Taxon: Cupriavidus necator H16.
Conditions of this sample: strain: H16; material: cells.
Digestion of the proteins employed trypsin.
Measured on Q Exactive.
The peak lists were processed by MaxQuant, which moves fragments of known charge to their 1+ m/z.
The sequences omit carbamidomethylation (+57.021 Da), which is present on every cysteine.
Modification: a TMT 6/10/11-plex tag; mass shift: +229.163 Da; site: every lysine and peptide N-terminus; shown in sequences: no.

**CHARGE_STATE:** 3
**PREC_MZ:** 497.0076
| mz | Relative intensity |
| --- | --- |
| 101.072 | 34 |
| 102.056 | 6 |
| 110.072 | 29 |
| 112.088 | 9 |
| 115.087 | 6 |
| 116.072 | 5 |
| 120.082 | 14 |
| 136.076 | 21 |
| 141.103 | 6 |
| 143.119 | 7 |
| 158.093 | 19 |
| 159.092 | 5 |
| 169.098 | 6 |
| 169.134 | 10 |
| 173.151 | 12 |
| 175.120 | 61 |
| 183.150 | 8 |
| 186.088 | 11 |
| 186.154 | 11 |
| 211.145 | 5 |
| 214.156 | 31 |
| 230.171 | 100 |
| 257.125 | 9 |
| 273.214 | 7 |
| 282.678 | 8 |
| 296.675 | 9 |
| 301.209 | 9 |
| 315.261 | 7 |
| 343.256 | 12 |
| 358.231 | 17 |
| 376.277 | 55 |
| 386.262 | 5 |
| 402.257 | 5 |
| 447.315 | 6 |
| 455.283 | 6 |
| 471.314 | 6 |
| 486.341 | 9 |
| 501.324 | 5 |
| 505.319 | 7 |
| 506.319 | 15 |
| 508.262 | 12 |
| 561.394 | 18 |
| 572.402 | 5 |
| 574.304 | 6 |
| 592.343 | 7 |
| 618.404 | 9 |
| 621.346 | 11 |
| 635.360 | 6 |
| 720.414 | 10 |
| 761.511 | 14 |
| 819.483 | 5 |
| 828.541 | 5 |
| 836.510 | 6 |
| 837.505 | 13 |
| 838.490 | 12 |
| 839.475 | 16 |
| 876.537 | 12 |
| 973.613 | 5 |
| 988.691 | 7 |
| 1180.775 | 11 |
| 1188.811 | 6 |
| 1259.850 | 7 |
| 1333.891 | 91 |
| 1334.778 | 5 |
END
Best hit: ATVAALKK, probability 90%
Mods: only the fixed ones
Chemical formula: C60[13C]12H128N13[15N]3O16
Precursor mass error: +0.1 ppm
Matched intensity: 22%
Bonds covered: 4 of 7
Stretches of unproven order: A4-K7
Assigned peaks:
  230.171 tag ion
  273.214 a1
  301.209 b1
  376.277 y1
  402.257 b2
  486.341 y5-NH3++
  501.324 b3
  988.691 y5
  1188.811 y7